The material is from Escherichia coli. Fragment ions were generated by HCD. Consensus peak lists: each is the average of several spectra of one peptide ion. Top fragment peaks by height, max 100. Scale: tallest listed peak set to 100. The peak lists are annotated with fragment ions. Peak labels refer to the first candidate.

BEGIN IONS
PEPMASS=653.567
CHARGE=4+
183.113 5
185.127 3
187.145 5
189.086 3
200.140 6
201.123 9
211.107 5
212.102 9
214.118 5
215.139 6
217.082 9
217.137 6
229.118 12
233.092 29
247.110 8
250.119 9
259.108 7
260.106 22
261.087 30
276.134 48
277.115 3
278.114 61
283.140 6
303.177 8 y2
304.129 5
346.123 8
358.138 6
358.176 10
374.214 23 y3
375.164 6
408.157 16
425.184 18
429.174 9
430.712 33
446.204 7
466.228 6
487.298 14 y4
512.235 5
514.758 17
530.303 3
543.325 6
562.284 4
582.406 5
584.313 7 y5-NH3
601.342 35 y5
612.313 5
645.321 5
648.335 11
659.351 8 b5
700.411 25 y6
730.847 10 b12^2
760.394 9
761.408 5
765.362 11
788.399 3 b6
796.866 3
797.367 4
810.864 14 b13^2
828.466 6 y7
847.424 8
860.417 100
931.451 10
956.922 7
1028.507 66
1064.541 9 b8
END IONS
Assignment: FRQVQEYLHSGDC(+57.02)YQVNLAQR, 99%
Mods: carbamidomethylation on C13
Formula: C113H171N35O35S
Bond coverage: 11 of 20
From protein: Aminodeoxychorismate synthase component 1 (pabB, P05041)
Order not shown by the fragments: F1-Q5, Y7-L8, H9-D12, Q20-R21